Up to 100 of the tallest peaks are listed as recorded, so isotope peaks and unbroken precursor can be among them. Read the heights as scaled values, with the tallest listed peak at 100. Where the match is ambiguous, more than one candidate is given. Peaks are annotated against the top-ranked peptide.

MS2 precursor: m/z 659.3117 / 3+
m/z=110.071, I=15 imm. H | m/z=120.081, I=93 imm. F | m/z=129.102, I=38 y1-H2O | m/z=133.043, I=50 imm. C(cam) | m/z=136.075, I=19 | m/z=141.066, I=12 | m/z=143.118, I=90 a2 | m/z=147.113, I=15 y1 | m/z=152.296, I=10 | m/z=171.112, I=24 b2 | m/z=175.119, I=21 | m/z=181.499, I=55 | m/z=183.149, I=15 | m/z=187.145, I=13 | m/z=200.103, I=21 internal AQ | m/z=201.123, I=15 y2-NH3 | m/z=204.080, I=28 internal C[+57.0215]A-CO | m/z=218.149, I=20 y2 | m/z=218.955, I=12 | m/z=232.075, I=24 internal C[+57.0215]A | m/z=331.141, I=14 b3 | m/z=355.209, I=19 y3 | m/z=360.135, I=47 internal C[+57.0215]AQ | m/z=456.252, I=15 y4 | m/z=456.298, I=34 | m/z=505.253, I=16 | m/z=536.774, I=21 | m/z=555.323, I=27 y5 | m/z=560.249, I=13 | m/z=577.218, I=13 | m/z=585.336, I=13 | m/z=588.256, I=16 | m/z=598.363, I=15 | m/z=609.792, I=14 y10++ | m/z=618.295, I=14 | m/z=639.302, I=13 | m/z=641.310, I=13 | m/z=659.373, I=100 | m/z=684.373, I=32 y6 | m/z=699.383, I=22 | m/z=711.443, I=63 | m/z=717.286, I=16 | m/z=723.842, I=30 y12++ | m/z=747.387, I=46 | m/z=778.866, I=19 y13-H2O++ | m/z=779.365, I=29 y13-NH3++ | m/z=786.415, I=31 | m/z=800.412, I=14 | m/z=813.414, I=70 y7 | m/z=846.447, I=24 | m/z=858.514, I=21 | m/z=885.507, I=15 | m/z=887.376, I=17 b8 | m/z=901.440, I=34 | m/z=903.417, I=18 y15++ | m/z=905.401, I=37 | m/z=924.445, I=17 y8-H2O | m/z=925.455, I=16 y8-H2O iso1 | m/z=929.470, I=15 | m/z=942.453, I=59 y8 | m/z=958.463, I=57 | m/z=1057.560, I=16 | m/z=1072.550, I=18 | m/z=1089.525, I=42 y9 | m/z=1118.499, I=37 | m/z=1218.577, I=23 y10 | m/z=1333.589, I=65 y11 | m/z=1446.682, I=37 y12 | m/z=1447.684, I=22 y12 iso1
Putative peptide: AVC[+57.0215]AQLDEFEEEVTHAK
Reliability: 90%
PTMs: carbamidomethylation on C3; Chemical formula: C84H130N22O31S; Calculated mass: 1974.8993 Da; Error: +7.1 ppm; Explained intensity: 54%; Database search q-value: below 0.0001; From protein: Transmembrane protein (TGME49_269690, S8F4H5); Position in protein: 89-105; Observed mass: 1974.913 Da

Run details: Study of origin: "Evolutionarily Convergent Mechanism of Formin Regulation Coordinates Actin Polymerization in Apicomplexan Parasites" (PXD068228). Sample: Toxoplasma gondii ME49. The sample: strain: ME49; extract: in-gel tryptic digest. Digested with trypsin. Instrument = Orbitrap Eclipse.